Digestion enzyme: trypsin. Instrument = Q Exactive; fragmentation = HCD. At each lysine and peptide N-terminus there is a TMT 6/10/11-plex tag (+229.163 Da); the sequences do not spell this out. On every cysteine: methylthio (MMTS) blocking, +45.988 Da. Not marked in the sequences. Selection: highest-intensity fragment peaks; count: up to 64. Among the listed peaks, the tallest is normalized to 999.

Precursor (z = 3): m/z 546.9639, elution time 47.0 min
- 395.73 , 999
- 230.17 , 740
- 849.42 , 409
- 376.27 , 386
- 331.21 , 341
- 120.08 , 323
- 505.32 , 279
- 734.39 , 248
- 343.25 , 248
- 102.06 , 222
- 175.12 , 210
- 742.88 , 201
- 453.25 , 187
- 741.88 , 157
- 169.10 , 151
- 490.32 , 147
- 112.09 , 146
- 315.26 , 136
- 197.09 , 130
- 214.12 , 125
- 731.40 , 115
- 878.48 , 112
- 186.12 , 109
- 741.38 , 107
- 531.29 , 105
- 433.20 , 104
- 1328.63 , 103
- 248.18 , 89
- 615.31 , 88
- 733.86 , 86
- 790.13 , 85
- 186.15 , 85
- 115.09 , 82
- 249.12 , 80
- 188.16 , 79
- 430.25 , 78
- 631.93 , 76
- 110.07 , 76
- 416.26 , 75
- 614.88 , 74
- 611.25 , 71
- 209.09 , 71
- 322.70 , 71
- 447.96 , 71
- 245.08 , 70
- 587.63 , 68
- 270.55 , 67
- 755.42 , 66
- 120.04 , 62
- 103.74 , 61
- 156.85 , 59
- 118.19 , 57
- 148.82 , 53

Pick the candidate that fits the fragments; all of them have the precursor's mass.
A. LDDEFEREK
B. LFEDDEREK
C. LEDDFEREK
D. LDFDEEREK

B
Counting the matched b and y ions gives 6 for A, 9 for B, 6 for C and 6 for D.

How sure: 99%
What each peak is: y4++ 395.73; tag ion 230.17; b5+ 849.42; y1+ 376.27; y3++ 331.21; F immonium 120.08; y2+ 505.32; b4+ 734.39; b1+ 343.25; E immonium 102.06; y5++ 453.25; b2+ 490.32; R-NH3 immonium 112.09; a1+ 315.26; y3-NH3++ 322.70; internal-ED 245.08